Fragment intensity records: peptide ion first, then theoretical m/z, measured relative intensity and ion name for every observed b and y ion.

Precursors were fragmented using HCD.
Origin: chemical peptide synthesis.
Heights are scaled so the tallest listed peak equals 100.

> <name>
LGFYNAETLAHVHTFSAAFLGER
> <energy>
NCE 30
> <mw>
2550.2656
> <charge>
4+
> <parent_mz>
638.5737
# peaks
- 171.113=41 b2+
- 175.119=25 y1+
- 181.095=2 y3++
- 237.637=4 y4++
- 311.171=10 y5++
- 318.181=25 b3+
- 361.183=100 y3+
- 474.267=85 y4+
- 481.245=2 b4+
- 485.246=3 b13+++
- 595.287=5 b5+
- 596.962=4 b16+++
- 609.301=4 b11++
- 618.312=12 y11++
- 620.641=7 b17+++
- 621.336=79 y5+
- 644.320=3 b18+++
- 658.835=3 b12++
- 667.846=4 y12++
- 691.017=13 y19+++
- 692.373=52 y6+
- 727.365=16 b13++
- 736.376=26 y13++
- 745.371=27 y20+++
- 763.410=37 y7+
- 771.894=38 y14++
- 777.889=8 b14++
- 794.394=13 y21+++
- 813.401=13 y22+++
- 828.436=26 y15++
- 850.442=62 y8+
- 851.423=31 b15++
- 878.960=52 y16++
- 894.939=9 b16++
- 930.457=13 b17++
- 943.481=51 y17++
- 965.976=30 b18++
- 979.000=47 y18++
- 997.510=19 y9+
- 1036.021=45 y19++
- 1098.558=13 y10+
- 1117.553=13 y20++
- 1217.595=3 b11+
- 1235.617=20 y11+
//

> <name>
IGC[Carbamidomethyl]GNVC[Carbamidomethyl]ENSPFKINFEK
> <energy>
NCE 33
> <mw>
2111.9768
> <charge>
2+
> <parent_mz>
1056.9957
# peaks
- 147.113=29 y1+
- 171.113=8 b2+
- 276.155=43 y2+
- 331.143=26 b3+
- 423.224=50 y3+
- 502.208=33 b5+
- 537.267=100 y4+
- 601.276=32 b6+
- 650.351=74 y5+
- 778.446=38 y6+
- 891.928=12 y15++
- 925.514=17 y7+
- 971.943=8 y16++
- 1000.454=18 y17++
- 1022.567=79 y8+
- 1109.599=45 y9+
- 1223.642=28 y10+
- 1352.684=31 y11+
- 1512.715=72 y12+
- 1611.784=16 y13+
//

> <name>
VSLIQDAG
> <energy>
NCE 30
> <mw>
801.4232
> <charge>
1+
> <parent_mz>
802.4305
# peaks
- 147.076=100 y2+
- 300.192=56 b3+
- 390.162=83 y4+
- 413.276=54 b4+
- 503.246=20 y5+
- 541.334=27 b5+
- 656.361=49 b6+
- 727.398=19 b7+
//

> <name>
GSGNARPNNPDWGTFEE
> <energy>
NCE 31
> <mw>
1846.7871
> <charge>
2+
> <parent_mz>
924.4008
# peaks
- 148.060=8 y1+
- 316.125=2 b4+
- 387.162=4 b5+
- 424.171=20 y3+
- 525.219=4 y4+
- 540.745=7 b11++
- 543.263=43 b6+
- 582.241=5 y5+
- 633.784=18 b12++
- 640.316=2 b7+
- 662.295=15 b13++
- 712.819=16 b14++
- 754.359=17 b8+
- 768.320=13 y6+
- 786.353=7 b15++
- 850.874=4 b16++
- 852.374=2 y15++
- 868.402=73 b9+
- 965.455=4 b10+
- 980.400=15 y8+
- 1080.482=100 b11+
- 1266.561=36 b12+
- 1305.538=4 y11+
- 1323.583=21 b13+
- 1424.630=22 b14+
- 1461.639=4 y12+
- 1571.699=6 b15+
//

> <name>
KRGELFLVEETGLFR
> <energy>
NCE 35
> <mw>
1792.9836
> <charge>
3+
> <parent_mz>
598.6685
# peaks
- 175.119=22 y1+
- 285.203=2 b2+
- 292.679=3 b5++
- 297.174=4 y5++
- 322.187=19 y2+
- 366.214=22 b6++
- 422.756=35 b7++
- 435.271=8 y3+
- 471.267=8 b4+
- 472.290=12 b8++
- 492.293=45 y4+
- 536.811=5 b9++
- 584.352=23 b5+
- 593.341=67 y5+
- 601.332=3 b10++
- 722.383=59 y6+
- 731.420=47 b6+
- 844.504=48 b7+
- 851.426=100 y7+
- 943.572=11 b8+
- 950.494=39 y8+
- 1063.578=6 y9+
- 1072.615=3 b9+
//

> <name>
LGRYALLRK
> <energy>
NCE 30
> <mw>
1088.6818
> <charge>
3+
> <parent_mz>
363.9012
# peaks
- 147.113=2 y1+
- 265.195=2 y4++
- 303.214=4 y2+
- 327.214=3 b3+
- 416.298=19 y3+
- 460.295=2 y7++
- 488.806=100 y8++
- 490.277=2 b4+
- 529.382=10 y4+
- 561.314=12 b5+
- 600.419=3 y5+
- 674.398=3 b6+
- 763.482=3 y6+
//

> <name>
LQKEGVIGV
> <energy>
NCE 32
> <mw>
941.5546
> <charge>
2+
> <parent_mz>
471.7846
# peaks
- 118.086=44 y1+
- 175.108=100 y2+
- 242.150=37 b2+
- 288.192=18 y3+
- 328.192=2 b6++
- 370.245=3 b3+
- 413.245=4 b8++
- 415.243=8 y8++
- 444.282=1 y5+
- 556.309=7 b5+
- 573.324=4 y6+
- 655.377=56 b6+
- 701.419=79 y7+
- 768.461=14 b7+
- 825.483=6 b8+
- 829.478=19 y8+
//

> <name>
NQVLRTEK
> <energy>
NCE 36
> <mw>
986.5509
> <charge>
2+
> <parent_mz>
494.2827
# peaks
- 147.113=19 y1+
- 243.109=51 b2+
- 276.155=3 y2+
- 323.698=2 y5++
- 342.177=13 b3+
- 373.232=8 y6++
- 377.203=6 y3+
- 437.261=4 y7++
- 455.261=3 b4+
- 533.304=18 y4+
- 611.362=4 b5+
- 646.388=80 y5+
- 712.410=1 b6+
- 745.457=100 y6+
- 841.453=9 b7+
- 873.515=8 y7+
//